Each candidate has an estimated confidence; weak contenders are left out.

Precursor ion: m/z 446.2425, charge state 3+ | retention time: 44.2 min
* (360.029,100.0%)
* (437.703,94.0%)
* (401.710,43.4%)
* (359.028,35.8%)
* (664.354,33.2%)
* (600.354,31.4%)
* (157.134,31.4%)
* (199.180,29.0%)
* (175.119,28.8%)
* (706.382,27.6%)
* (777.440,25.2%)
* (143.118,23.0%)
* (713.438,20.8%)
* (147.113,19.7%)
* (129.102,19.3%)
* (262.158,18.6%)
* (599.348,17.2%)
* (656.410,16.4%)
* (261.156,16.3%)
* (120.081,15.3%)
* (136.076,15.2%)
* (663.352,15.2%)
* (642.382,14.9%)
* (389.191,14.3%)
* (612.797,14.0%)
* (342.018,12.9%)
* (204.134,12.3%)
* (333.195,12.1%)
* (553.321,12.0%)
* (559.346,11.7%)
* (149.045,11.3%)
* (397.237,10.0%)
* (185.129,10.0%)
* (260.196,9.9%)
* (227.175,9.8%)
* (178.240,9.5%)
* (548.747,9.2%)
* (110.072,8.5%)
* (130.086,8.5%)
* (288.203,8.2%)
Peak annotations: y1 (175.119) | y6 (656.410) | y7^2 (397.237) | imm(H) (110.072)
Suggested sequence: GC(+57.02)VNLHASLLPR (highly likely, 90%)
Calculated monoisotopic mass: 1335.7081 Da
Share of listed intensity explained: 7%
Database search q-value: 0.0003
Measured neutral mass: 1335.706 Da

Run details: The sample is from Moorella thermoacetica ATCC 39073. Sample details: strain: ATCC 39073. The protein sample was treated with trypsin for digestion. The mass spectrometer used was Orbitrap Fusion Lumos, with HCD as the fragmentation method.